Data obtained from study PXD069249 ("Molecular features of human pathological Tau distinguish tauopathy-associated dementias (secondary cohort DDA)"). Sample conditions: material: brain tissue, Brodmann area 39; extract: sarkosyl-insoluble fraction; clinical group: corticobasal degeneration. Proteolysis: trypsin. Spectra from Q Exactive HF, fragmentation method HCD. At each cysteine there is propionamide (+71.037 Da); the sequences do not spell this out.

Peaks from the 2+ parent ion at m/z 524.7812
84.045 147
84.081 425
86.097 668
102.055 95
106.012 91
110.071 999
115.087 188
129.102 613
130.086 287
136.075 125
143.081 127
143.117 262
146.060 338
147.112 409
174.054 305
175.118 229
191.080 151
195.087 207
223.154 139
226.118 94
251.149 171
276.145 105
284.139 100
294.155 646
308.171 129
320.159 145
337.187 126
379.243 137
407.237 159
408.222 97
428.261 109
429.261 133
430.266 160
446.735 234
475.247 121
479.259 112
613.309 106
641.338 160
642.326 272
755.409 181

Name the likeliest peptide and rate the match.
VGHLYAAW[+3.9949]K
Reliability: fairly high
Competing matches: none

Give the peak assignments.
y1 147.112
y2 337.187
y3 408.222
y4 479.259
y5 642.326
y6 755.409
y7^2+ 446.735
y8^2+ 475.247
b3 294.155
b4 407.237
b6 641.338
y1-NH3 130.086
y2-NH3 320.159
b3-H2O 276.145
a2 129.102
a4 379.243
internal AA-CO 115.087
internal AA 143.081
internal GH 195.087
internal HL-CO 223.154
internal HL 251.149
internal GHL 308.171
Imm-K-NH3 84.081
Imm-L/I 86.097
Imm-H 110.071
Imm-Y 136.075

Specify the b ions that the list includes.
b3, b4 and b6.

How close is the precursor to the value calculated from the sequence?
With a calculated m/z of 524.7824, the error comes to -2.2 ppm.

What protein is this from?
Hyaluronan and proteoglycan link protein 2 (HAPLN2, Q9GZV7), residues 275 to 283.